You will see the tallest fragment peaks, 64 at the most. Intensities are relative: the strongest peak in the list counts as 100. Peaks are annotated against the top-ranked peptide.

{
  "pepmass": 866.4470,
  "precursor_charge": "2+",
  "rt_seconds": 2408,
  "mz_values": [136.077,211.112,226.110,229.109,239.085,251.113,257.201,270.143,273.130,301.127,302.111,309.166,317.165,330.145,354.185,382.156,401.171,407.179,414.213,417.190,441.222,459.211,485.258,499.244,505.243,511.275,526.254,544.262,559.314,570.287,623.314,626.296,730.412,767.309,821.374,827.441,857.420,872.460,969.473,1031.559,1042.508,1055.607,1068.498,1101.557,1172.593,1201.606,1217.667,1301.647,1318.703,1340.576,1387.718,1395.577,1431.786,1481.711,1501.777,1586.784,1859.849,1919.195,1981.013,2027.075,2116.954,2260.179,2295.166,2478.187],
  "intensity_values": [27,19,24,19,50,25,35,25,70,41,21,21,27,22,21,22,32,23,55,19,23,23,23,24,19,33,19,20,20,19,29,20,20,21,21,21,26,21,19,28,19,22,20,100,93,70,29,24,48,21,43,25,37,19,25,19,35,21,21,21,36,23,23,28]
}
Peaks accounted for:
m/z 1031.56: y9
m/z 1217.67: y11 +DA
m/z 1318.70: y12 +T
m/z 1431.79: y13 +L
m/z 301.13: b2 +NW
m/z 414.21: b3 +L
m/z 857.42: b7
m/z 1101.56: b9 +ML
m/z 1172.59: b10 +A
m/z 1387.72: b12 +SQ
m/z 1501.78: b13 +N
m/z 1301.65: y12-NH3
m/z 273.13: a2
m/z 330.15: internal SQN
ID: NWLTDARMLASQNIV, 99%
Elemental formula: C75H122N22O23S
Intensity explained: 34%
Source protein: Ras-related protein Rab-4A (RAB4A, P20338)
Protein positions: 106-120
Taxon: Homo sapiens
Observed mass: 1730.879 Da
Order not fixed by the main ion series: N1-W2, D5-A6, M8-L9, S11-Q12, I14-V15

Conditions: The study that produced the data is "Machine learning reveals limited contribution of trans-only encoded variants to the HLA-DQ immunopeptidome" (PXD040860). The sample material stems from Homo sapiens. Conditions of this sample: run type: fraction series; strain: IHW09013; material: HLA-homozygous B lymphoblastoid cells; medium: RPMI with 15% fetal bovine serum and sodium pyruvate; extract: HLA-DQ-bound peptides (SPVL3 antibody affinity eluate); fraction: RP-HPLC fraction 27. Sample preparation did not include digestion with a protease. Measured on TripleTOF 5600.